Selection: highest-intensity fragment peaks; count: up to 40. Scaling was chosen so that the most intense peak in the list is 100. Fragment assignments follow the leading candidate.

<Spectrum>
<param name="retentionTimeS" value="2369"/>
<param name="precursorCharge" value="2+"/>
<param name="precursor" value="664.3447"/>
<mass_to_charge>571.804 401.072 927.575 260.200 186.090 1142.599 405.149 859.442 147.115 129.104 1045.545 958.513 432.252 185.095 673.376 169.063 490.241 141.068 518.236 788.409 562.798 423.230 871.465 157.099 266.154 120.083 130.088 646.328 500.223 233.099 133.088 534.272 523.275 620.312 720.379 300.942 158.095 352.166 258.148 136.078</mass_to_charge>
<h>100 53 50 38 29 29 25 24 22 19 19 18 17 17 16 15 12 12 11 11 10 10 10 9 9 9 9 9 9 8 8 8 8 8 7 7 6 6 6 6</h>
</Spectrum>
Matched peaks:
y10^2 571.804
b2 186.090
y10 1142.599
y7 859.442
y1 147.115
y1-H2O 129.104
y9 1045.545
y8 958.513
internal-PS 185.095
y5 673.376
b2-NH3 169.063
y6 788.409
y10-H2O^2 562.798
y3 423.230
internal-PS-CO 157.099
imm(F) 120.083
y1-NH3 130.088
y9^2 523.275
y11-NH3^2 620.312
a2 158.095
b4-H2O 352.166
y2-H2O 258.148
Peptide: ANPSVADHLFEK (confidence 0.99)
Modified residues: none
Chemical formula: C59H90N16O19
Precursor error: +13.6 ppm
Explained intensity: 57%
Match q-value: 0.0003
Organism: Carnobacterium divergens

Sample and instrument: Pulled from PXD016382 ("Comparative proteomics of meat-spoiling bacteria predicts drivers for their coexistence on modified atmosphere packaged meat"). Sample details: material: bacterial cells; medium: meat simulation medium; time: exponential growth phase. Proteolytic enzyme: trypsin. The measurements used Q Exactive HF-X as the mass spectrometer and HCD for fragmentation.